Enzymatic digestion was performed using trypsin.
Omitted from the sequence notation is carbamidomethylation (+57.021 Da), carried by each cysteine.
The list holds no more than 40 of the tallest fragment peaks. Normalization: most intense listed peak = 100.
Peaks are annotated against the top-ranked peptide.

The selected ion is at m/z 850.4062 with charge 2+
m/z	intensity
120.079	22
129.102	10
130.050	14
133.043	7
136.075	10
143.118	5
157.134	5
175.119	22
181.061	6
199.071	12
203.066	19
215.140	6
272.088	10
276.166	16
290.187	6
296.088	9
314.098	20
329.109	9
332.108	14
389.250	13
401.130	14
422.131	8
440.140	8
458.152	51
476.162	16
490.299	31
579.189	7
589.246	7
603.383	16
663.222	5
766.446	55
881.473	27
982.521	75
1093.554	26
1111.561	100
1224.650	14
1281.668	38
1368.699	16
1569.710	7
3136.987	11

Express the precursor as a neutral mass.
(m/z − 1.00728) × 2 = 1698.798 Da.

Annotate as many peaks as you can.
175.119 (y1), 276.166 (y2), 389.250 (y3), 490.299 (y4), 603.383 (y5), 766.446 (y6), 881.473 (y7), 982.521 (y8), 1111.561 (y9), 1224.650 (y10), 1281.668 (y11), 1368.699 (y12), 130.050 (b1), 332.108 (b3), 476.162 (b5), 589.246 (b6), 1093.554 (y9-H2O), 199.071 (b2-H2O), 314.098 (b3-H2O), 401.130 (b4-H2O), 458.152 (b5-H2O), 203.066 (internal SD), 215.140 (internal LT), 136.075 (immonium Y)

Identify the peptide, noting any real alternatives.
(ac)-SSDSGLETDYLTLTR [very high]

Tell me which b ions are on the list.
b1, b3, b5 and b6.

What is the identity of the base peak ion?
m/z 1111.561 is identified as y9, representing the last 9 residues (ETDYLTLTR), charge 1+.

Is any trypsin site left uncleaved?
Zero.